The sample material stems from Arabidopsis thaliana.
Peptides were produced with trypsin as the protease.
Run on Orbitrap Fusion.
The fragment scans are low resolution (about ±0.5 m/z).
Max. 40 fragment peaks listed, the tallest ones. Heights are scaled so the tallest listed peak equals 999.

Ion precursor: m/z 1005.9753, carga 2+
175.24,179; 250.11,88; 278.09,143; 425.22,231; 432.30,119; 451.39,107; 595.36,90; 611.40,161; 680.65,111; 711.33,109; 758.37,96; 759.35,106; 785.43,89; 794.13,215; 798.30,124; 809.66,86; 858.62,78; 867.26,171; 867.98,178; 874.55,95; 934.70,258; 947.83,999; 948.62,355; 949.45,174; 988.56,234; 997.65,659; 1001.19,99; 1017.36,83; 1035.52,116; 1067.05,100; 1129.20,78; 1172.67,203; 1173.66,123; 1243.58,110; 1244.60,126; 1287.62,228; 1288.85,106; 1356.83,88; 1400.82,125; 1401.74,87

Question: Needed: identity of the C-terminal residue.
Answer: Arginine, written R.

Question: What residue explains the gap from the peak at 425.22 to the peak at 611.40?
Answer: Observed difference: 186.18. Matching residue: tryptophan (W). Residue mass: 186.08.

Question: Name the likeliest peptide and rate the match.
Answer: NYFWLDHQNLNDIYR (almost certain)

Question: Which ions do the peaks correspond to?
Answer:
mz,ion
175.24,y1
451.39,y3
1035.52,y8
1172.67,y9
1287.62,y10
1400.82,y11
794.13,y12^2
278.09,b2
425.22,b3
611.40,b4
858.62,y13-H2O^2
250.11,a2
1173.66,y9 13C
1401.74,y11 13C

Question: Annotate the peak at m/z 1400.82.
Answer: The ion at m/z 1400.82 is y11, corresponding to the last 11 residues (LDHQNLNDIYR), charge 1+.

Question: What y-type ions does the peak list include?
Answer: y1, y3, y8, y9, y10, y11 and y12.